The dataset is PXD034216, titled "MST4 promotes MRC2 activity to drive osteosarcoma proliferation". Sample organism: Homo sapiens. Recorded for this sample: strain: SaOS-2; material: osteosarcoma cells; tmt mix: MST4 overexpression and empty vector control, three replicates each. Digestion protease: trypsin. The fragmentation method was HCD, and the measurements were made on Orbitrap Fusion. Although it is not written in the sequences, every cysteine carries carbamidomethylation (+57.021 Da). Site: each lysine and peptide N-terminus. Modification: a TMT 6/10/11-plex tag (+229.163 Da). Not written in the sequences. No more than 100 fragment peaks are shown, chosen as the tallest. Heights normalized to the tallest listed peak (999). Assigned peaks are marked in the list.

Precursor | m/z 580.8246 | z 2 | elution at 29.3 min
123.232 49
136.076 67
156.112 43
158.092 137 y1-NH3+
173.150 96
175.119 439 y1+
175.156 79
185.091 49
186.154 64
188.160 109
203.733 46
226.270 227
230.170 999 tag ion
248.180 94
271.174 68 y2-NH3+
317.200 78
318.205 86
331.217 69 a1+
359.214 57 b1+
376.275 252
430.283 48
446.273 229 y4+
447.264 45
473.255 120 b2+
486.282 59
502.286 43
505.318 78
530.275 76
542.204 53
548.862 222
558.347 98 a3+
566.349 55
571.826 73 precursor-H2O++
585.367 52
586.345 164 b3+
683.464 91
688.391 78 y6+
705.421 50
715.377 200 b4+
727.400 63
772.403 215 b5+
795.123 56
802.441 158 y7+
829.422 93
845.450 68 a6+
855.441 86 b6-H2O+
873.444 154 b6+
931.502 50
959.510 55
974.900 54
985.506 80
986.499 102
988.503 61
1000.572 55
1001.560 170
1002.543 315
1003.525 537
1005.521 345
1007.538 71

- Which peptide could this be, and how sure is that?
  ENLEGTLR (almost certain, 99%)

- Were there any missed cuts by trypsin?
  There are none.

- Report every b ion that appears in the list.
  b1, b2, b3, b4, b5 and b6.

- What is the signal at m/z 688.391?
  The annotation at m/z 688.391 is y6+, which stands for the last 6 residues (LEGTLR), charge 1+.

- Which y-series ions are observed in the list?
  y1, y4, y6 and y7.